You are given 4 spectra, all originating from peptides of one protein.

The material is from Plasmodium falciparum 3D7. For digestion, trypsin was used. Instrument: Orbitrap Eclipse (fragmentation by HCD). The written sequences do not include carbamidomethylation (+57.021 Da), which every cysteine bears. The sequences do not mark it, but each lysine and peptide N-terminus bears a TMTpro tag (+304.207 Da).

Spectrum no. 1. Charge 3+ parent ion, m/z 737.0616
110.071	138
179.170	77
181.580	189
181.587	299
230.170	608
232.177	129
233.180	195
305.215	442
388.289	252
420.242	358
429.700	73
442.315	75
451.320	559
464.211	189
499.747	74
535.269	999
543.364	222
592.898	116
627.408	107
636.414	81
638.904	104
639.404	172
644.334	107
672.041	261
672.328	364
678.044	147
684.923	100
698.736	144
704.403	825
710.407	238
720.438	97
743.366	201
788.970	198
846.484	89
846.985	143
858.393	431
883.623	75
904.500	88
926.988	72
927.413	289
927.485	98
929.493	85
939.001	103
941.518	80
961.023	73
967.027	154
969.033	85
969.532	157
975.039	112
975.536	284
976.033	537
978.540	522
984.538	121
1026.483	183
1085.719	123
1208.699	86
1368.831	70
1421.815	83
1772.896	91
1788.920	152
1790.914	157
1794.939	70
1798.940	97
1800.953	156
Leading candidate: DDHADS[+79.9663]VTTKK
ID confidence: 0.99
Alternative assignments: none found
Fragment ions: 110.071 [Imm-H], 305.215 [tag ion], 420.242 [b1], 429.700 [b5++], 442.315 [y2++], 451.320 [y1], 464.211 [b6-H3PO4++], 535.269 [b2], 543.364 [y4++], 592.898 [y5++], 627.408 [y6-H3PO4++], 644.334 [a3], 672.328 [b3], 684.923 [y7-H3PO4++], 704.403 [p-H3PO4+++], 720.438 [y8-H3PO4++], 743.366 [b4], 788.970 [y9-H3PO4++], 846.484 [y10-H3PO4++], 846.985 [y10-H3PO4++ 13C], 858.393 [b5], 883.623 [y2], 927.413 [b6-H3PO4], 1026.483 [b7-H3PO4], 1085.719 [y4], 1368.831 [y7-H3PO4], 1772.896 [y10-NH3]

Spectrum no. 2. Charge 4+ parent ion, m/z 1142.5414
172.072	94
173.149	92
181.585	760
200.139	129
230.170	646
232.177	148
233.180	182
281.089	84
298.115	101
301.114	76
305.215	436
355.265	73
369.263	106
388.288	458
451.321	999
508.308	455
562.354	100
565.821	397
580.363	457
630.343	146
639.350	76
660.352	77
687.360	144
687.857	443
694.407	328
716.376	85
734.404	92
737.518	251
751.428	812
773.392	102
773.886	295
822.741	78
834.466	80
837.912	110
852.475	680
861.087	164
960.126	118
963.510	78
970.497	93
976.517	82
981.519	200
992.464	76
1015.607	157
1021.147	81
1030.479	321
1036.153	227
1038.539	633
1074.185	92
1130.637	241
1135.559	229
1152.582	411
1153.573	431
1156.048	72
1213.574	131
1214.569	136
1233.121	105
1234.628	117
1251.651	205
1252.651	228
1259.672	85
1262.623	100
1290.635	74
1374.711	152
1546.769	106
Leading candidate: KYDDENGDEENKDDNNS[+79.9663]NNIVNGETGNEK
ID confidence: 0.99
Alternative assignments: none found
Fragment ions: 172.072 [internal NG], 301.114 [internal ENG], 305.215 [tag ion], 369.263 [b1++], 451.321 [y1], 508.308 [b3++], 562.354 [y2-H2O], 565.821 [b4++], 580.363 [y2], 630.343 [b5++], 687.360 [b6++], 694.407 [y3], 734.404 [y4-NH3], 737.518 [b1], 751.428 [y4], 773.392 [b8++], 834.466 [y5-H2O], 837.912 [b9++], 852.475 [y5], 963.510 [y6-H2O], 981.519 [y6], 1015.607 [b3], 1038.539 [y7], 1130.637 [b4], 1135.559 [y8-NH3], 1152.582 [y8], 1233.121 [b13++], 1234.628 [y9-NH3], 1251.651 [y9], 1252.651 [y9 13C], 1259.672 [b5], 1290.635 [b14++]

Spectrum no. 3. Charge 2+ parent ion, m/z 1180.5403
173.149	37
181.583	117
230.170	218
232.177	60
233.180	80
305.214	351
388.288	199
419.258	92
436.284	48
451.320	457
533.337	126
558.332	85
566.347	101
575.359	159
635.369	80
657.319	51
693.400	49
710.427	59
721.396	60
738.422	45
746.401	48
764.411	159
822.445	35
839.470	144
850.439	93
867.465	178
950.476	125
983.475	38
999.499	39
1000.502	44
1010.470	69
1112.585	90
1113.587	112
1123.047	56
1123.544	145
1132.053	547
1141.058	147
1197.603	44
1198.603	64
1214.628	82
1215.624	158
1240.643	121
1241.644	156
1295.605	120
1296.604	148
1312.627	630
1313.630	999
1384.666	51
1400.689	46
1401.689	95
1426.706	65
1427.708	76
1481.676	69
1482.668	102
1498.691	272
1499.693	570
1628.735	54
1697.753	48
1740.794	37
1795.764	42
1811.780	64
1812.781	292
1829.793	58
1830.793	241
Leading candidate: NRYECLGDADES[+79.9663]DK
ID confidence: 0.99
Alternative assignments: none found
Fragment ions: 305.214 [tag ion], 419.258 [b1], 451.320 [y1], 558.332 [b2-NH3], 566.347 [y2], 575.359 [b2], 635.369 [y3-H3PO4], 710.427 [a3], 721.396 [b3-NH3], 738.422 [b3], 764.411 [y4-H3PO4], 839.470 [a4], 850.439 [b4-NH3], 867.465 [b4], 950.476 [y6-H3PO4], 1010.470 [b5-NH3], 1123.544 [b6-NH3], 1197.603 [b7], 1198.603 [b7 13C], 1295.605 [b8-NH3], 1296.604 [b8-NH3 13C], 1312.627 [b8], 1313.630 [b8 13C], 1481.676 [b10-NH3], 1482.668 [b10-NH3 13C], 1498.691 [b10], 1811.780 [b13-H3PO4]

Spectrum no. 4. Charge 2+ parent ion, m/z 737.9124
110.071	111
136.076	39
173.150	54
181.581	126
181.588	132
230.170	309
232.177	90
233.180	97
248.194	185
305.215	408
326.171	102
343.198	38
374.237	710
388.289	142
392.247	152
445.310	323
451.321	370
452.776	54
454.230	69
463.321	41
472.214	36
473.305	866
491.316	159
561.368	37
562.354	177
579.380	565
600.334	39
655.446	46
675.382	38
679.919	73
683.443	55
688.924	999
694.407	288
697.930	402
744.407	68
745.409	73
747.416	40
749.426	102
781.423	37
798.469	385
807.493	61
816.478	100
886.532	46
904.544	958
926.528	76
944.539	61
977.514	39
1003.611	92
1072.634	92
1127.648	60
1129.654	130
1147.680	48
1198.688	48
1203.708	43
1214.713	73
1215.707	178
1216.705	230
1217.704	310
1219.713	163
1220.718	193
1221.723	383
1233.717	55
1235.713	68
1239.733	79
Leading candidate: S[+79.9663]VPLDQK
ID confidence: 0.99
Alternative assignments: none found
Fragment ions: 305.215 [tag ion], 326.171 [internal PLD], 451.321 [y1], 452.776 [y5++], 454.230 [internal PLDQ], 472.214 [b1], 473.305 [b2-H3PO4], 561.368 [y2-H2O], 562.354 [y2-NH3], 579.380 [y2], 683.443 [b4-H3PO4], 688.924 [p-H3PO4++], 694.407 [y3], 781.423 [b4], 798.469 [b5-H3PO4], 807.493 [y4], 886.532 [y5-H2O], 904.544 [y5], 926.528 [b6-H3PO4], 1003.611 [y6]

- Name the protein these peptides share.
  RNA-binding protein, putative (PF3D7_1110400, Q8IIQ7).

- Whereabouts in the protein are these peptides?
  SVPLDQK (435-441), KYDDENGDEENKDDNNSNNIVNGETGNEK (922-950), DDHADSVTTKK (1252-1262), NRYECLGDADESDK (1470-1483).

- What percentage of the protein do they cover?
  61 of 1483 residues, which is 4%.